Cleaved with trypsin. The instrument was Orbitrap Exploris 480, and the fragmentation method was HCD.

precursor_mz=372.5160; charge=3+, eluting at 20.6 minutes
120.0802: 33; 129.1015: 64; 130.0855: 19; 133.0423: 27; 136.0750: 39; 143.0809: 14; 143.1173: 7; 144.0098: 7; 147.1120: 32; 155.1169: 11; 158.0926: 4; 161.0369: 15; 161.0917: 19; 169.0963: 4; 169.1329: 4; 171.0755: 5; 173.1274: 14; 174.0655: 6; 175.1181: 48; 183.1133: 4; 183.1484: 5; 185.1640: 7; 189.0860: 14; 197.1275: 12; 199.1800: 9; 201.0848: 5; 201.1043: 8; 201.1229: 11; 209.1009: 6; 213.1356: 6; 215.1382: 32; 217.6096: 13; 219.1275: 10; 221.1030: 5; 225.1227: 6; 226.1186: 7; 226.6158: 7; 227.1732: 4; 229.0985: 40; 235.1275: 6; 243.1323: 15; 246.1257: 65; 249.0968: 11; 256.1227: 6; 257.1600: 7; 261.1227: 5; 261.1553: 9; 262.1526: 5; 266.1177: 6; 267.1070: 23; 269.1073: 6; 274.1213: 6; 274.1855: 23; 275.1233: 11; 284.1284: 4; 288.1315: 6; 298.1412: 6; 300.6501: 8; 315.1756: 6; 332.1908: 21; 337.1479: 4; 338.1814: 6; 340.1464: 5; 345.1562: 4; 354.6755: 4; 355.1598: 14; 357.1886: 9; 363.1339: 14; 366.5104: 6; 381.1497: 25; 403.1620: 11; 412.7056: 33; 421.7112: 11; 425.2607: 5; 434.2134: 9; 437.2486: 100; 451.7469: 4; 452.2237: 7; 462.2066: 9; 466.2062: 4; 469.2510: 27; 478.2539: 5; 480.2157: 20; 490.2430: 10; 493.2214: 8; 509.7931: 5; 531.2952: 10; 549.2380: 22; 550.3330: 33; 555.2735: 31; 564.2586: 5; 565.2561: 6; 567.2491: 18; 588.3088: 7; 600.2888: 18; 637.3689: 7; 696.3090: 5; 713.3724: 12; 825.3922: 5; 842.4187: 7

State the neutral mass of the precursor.
A neutral mass of 1114.526 Da follows from (m/z − 1.00728) × 3.

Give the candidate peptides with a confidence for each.
1) C(cam)IELMHANK: 99%

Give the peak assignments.
a2: 246.1257
y1-H2O: 129.1015
y7-H2O++: 412.7056
y1: 147.1120
y4: 469.2510
a1: 133.0423
y3: 332.1908
y1-NH3: 130.0855
y5: 600.2888
y6: 713.3724
b3: 403.1620
y7++: 421.7112
y6++: 357.1886
y2: 261.1553
y5++: 300.6501
y4-NH3++: 226.6158
y4-NH3: 452.2237
y7: 842.4187
y4++: 235.1275
b2: 274.1213
precursor-H2O+++: 366.5104
y7-NH3: 825.3922
y8++: 478.2539

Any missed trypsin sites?
None were missed.